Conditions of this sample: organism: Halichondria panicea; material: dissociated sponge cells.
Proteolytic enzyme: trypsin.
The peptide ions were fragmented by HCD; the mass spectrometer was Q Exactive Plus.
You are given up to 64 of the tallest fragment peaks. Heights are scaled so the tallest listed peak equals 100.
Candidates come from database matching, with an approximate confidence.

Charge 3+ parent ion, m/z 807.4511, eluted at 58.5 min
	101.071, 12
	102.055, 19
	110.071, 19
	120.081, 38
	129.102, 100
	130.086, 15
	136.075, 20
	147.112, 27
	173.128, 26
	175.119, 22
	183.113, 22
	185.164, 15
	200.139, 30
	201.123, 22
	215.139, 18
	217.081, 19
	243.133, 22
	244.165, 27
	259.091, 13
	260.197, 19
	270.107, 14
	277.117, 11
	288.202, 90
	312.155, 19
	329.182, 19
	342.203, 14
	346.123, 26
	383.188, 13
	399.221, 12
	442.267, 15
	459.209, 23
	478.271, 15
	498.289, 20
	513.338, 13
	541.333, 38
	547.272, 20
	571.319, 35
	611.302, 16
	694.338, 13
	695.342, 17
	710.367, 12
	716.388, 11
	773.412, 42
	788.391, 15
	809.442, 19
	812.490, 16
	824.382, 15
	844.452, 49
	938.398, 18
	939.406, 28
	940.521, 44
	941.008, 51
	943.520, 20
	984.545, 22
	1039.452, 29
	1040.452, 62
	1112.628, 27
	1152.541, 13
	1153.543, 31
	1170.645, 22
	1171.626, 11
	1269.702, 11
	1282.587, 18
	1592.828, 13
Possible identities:
  AKELVPGDLVEVSVGDKIPADLR: confident
Mods: none; Calculated mass: 2419.3322 Da; Precursor error: -0.3 ppm; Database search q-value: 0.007; Precursor neutral mass: 2419.331 Da
Explained peaks: {"y(1)": 175.119, "y(2)": 288.202, "y(5)": 571.319, "y(7)": 812.490, "y(9)": 984.545, "y(11)": 1170.645, "y(12)": 1269.702, "b(2)": 200.139, "b(3)": 329.182, "b(4)": 442.267, "b(5)": 541.333, "b(2)-NH3": 183.113, "b(3)-NH3": 312.155, "a(5)": 513.338, "internal PGD": 270.107, "internal ELV": 342.203, "internal PGDLVE": 611.302, "imm(E)": 102.055}